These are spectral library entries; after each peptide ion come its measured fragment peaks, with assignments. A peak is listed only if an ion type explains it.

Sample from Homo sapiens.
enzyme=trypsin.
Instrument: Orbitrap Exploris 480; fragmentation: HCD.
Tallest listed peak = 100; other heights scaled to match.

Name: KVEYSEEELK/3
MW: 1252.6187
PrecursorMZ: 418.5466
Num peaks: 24
129.1023 100 y1-18
130.0863 47 y1-17
136.0758 94 Y immonium
147.1128 74 y1
241.0815 15 int. EE-18
259.0925 16 int. EE
260.1968 40 y2
339.2034 7 b3-18
357.2133 22 b3
371.2292 19 y3-18
388.1353 6 int. EEE
389.2401 12 y3
492.2812 8 a4
500.2710 14 y4-18
518.2822 29 y4
520.2771 19 b4
589.2993 7 b5-18
607.3079 6 b5
629.3154 18 y5-18
647.3254 21 y5
716.3434 4 y6-18
734.3556 10 y6
736.3519 3 b6
977.4140 4 b8-17
Confidence: 0.99

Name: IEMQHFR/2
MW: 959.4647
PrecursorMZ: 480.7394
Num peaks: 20
175.1187 21 y1
215.1388 55 a2
243.1336 44 b2
260.1060 5 int. MQ
285.6415 5 y4-17^2
322.1870 22 y2
359.6757 16 y5^2
397.1649 6 int. MQH
415.1917 27 y6-18^2
424.1969 11 y6^2
442.2193 8 y3-17
459.2458 35 y3
569.2932 4 y4-18
570.2776 7 y4-17
587.3043 37 y4
701.3188 10 y5-17
718.3450 100 y5
829.3764 8 y6-18
830.3627 9 y6-17
847.3867 79 y6
Confidence: 0.99